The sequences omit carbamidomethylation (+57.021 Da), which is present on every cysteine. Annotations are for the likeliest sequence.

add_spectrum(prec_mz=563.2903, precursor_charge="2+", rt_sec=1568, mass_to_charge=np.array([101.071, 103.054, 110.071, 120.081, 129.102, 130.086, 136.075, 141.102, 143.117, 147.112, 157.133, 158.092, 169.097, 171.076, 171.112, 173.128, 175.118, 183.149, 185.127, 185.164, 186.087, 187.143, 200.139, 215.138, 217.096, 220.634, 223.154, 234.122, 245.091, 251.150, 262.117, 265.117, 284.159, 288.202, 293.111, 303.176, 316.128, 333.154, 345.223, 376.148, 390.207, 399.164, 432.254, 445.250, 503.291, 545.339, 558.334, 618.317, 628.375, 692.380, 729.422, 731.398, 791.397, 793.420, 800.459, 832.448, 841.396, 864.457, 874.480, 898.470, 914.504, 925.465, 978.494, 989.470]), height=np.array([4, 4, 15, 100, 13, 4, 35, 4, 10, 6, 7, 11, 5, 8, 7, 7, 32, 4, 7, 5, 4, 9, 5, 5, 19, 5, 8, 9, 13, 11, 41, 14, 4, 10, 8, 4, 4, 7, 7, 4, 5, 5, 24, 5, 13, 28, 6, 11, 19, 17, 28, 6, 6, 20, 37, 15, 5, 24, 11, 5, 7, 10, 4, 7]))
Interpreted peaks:
  175.118 y1 +R
  345.223 y3 +AV
  432.254 y4 +S
  545.339 y5 +L
  793.420 y7 +TM[Oxidation]
  864.457 y8 +A
  978.494 y9 +N
  262.117 b2 +FN
  333.154 b3 +A
  158.092 y1-NH3
  628.375 y6-CH4SO
  729.422 y7-CH4SO
  800.459 y8-CH4SO
  914.504 y9-CH4SO
  245.091 b2-NH3
  316.128 b3-NH3
  234.122 a2
  143.117 int(AV-CO)
  171.112 int(AV)
  186.087 int(NA)
  120.081 F immonium
Proposed peptide: FNATM[Oxidation]LSAVR
Posterior probability: 99%
Could also be: none found
Calculated monoisotopic mass: 1124.5648 Da; Share of listed intensity explained: 55%; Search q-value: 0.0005; Precursor neutral mass: 1124.566 Da; Residues the ladder does not order: T4-M5, A8-V9

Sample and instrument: Experimental condition: organism: Homo sapiens; material: ancient dental calculus; protein fraction: insoluble (GuHCl). Digestion protease: trypsin.